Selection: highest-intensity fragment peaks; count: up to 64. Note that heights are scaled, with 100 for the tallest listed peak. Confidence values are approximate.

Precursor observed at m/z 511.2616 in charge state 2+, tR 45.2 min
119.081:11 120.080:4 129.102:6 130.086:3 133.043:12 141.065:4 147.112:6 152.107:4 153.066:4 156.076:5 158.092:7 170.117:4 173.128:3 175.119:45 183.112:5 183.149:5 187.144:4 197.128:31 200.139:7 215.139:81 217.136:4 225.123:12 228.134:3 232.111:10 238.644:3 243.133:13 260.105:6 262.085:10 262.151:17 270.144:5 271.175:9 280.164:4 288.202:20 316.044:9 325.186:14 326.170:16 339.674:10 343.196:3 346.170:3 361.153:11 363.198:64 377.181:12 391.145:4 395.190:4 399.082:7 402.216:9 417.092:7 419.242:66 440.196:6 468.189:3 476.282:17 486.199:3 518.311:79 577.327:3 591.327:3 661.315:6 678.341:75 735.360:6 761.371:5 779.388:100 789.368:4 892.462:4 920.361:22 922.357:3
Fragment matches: 175.119 [y1 +R] | 288.202 [y2 +L] | 419.242 [y3 +M] | 518.311 [y4 +V] | 678.341 [y5 +C(+57.02)] | 339.674 [y5(2+)] | 779.388 [y6 +T] | 243.133 [b2 +EL] | 158.092 [y1-NH3] | 271.175 [y2-NH3] | 402.216 [y3-NH3] | 661.315 [y5-NH3] | 761.371 [y6-H2O] | 225.123 [b2-H2O] | 326.170 [b3-H2O] | 486.199 [b4-H2O] | 215.139 [a2] | 232.111 [internal-C(+57.02)V-CO] | 260.105 [internal-C(+57.02)V] | 262.085 [internal-TC(+57.02)] | 361.153 [internal-TC(+57.02)V] | 391.145 [internal-C(+57.02)VM] | 133.043 [imm(C(cam))]
Leading candidate: ELTC(+57.02)VMLR
Est. probability: 0.99
Formula: C42H76N12O13S2; Precursor error: -1.0 ppm; Share of listed intensity explained: 64%; Species: Homo sapiens; Order not fixed by the main ion series: E1-L2

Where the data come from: Species of origin: Homo sapiens. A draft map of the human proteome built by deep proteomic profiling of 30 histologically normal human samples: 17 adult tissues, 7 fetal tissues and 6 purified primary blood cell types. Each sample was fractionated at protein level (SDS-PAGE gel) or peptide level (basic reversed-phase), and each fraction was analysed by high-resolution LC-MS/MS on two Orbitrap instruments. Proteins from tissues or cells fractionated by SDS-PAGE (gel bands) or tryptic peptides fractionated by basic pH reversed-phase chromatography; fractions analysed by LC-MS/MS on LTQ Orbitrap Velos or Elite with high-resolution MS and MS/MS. Recorded for this sample: clinical group: histologically normal; time: adult; material: B cells; extract: basic reversed-phase peptide fractionation; method: basic reversed-phase fractionation, LTQ Orbitrap Elite; fraction: 11. The digesting enzyme was trypsin. Fragmentation technique: HCD.